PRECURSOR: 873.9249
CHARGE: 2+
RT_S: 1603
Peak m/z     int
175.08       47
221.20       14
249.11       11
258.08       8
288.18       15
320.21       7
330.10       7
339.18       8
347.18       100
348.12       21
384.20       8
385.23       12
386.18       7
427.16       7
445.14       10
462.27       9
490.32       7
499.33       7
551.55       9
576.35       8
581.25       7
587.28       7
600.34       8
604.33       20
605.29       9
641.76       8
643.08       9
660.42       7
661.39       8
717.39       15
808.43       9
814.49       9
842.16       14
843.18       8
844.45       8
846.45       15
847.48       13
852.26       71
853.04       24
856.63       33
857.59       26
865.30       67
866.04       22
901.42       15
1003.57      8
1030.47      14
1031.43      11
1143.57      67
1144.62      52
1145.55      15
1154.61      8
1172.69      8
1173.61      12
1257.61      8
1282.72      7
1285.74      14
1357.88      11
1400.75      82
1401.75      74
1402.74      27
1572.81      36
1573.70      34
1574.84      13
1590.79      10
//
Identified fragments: y3 at 347.18; b13 at 1400.75; b13 iso1 at 1401.75; precursor-H2O(2+) at 865.30; y11 at 1143.57; y11 iso1 at 1144.62; y1 at 175.08; b15 at 1572.81; b15 iso1 at 1573.70; b5 at 604.33; y7 at 717.39; b8 at 901.42; y8 at 846.45; a2 at 221.20; b9 at 1030.47; b12 at 1285.74; b2 at 249.11; b9 iso1 at 1031.43; y4-NH3 at 445.14; b5 iso1 at 605.29; y4 at 462.27; b10(2+) at 551.55; y15-H2O(2+) at 814.49; a5 at 576.35; b11 at 1172.69; b11-H2O at 1154.61; y12-NH3 at 1282.72; b3 at 320.21; y3-NH3 at 330.10; b5-NH3 at 587.28
Candidates, best first:
- TFAQRPAEEAAIDGDR (0.99)
PTMs: none
Formula: C73H115N23O27
Monoisotopic mass: 1745.8333 Da
Mass error: +1.1 ppm
Matched intensity: 62%
Bonds covered: 10 of 15
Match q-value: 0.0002
Measured neutral mass: 1745.835 Da

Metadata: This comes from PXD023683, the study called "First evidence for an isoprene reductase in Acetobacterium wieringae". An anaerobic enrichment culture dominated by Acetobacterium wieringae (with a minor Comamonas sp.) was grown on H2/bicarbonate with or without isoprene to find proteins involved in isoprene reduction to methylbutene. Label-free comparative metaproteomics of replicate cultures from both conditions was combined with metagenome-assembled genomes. Recorded for this sample: organism: enrichment culture (Acetobacterium wieringae and Comamonas sp.); material: cells; medium: H2/bicarbonate minimal medium; treatment: no isoprene; time: 10 days. The enzyme used for digestion was trypsin. Mass spectrometer: Orbitrap Fusion Lumos. Fragmentation method: HCD. Fragment m/z values are accurate only to about 0.5.